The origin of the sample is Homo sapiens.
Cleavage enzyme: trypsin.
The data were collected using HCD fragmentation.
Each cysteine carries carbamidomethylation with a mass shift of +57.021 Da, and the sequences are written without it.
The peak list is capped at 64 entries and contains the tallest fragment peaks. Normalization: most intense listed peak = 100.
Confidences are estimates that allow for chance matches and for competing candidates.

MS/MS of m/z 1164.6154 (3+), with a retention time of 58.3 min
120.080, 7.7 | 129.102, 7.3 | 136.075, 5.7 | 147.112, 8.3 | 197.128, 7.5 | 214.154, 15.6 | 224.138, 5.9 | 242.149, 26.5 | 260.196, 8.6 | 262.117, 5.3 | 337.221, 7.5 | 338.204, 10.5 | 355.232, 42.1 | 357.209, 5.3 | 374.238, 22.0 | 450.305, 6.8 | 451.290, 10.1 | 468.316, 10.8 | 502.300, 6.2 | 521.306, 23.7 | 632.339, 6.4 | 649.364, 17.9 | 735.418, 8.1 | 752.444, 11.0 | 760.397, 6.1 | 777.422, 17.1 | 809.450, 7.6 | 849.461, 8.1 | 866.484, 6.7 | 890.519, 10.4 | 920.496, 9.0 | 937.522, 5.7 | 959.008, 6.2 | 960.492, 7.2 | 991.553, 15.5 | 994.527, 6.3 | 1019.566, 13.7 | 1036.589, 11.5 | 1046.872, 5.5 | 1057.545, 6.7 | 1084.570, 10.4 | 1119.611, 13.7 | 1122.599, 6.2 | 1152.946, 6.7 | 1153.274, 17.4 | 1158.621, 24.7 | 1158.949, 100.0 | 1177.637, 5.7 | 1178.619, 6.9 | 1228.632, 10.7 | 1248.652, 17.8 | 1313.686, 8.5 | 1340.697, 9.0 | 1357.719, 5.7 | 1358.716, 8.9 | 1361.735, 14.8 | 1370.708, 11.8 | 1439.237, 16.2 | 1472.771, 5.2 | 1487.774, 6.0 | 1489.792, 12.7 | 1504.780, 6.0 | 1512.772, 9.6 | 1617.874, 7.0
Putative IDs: {"QLLLFHNAVSAYFAGNQKQLEQTLQQFNIK": "near certain, 99%"}
Modifications: none
Error: -3.4 ppm
Matched intensity: 86%
Bond coverage: 23 of 29
Protein match: Arfaptin-2 (ARFIP2, P53365)
Precursor neutral mass: 3490.824 Da
Residues whose order the peaks leave open: Q1-L2, S10-Y12, G15-Q17, T23-L24
Annotation:
| m/z | ion |
|---|---|
| 147.112 | y1+ |
| 260.196 | y2+ |
| 374.238 | y3+ |
| 521.306 | y4+ |
| 649.364 | y5+ |
| 777.422 | y6+ |
| 991.553 | y8+ |
| 1119.611 | y9+ |
| 1248.652 | y10+ |
| 1361.735 | y11+ |
| 1489.792 | y12+ |
| 809.450 | y13++ |
| 959.008 | y16++ |
| 994.527 | y17++ |
| 1228.632 | y21++ |
| 1313.686 | y23++ |
| 1370.708 | y24++ |
| 1439.237 | y25++ |
| 1512.772 | y26++ |
| 242.149 | b2+ |
| 355.232 | b3+ |
| 468.316 | b4+ |
| 752.444 | b6+ |
| 866.484 | b7+ |
| 937.522 | b8+ |
| 1036.589 | b9+ |
| 1357.719 | b12+ |
| 1504.780 | b13+ |
| 1122.599 | b20++ |
| 129.102 | y1-H2O+ |
| 357.209 | y3-NH3+ |
| 632.339 | y5-NH3+ |
| 760.397 | y6-NH3+ |
| 1472.771 | y12-NH3+ |
| 224.138 | b2-H2O+ |
| 337.221 | b3-H2O+ |
| 338.204 | b3-NH3+ |
| 450.305 | b4-H2O+ |
| 451.290 | b4-NH3+ |
| 735.418 | b6-NH3+ |
| 849.461 | b7-NH3+ |
| 920.496 | b8-NH3+ |
| 1019.566 | b9-NH3+ |
| 1177.637 | b11-NH3+ |
| 1340.697 | b12-NH3+ |
| 1487.774 | b13-NH3+ |
| 1057.545 | b19-NH3++ |
| 214.154 | a2+ |
| 1158.949 | precursor-NH3+++ |
| 262.117 | internal-FN |
| 120.080 | immonium F |
| 136.075 | immonium Y |
| 1358.716 | b12+ 13C |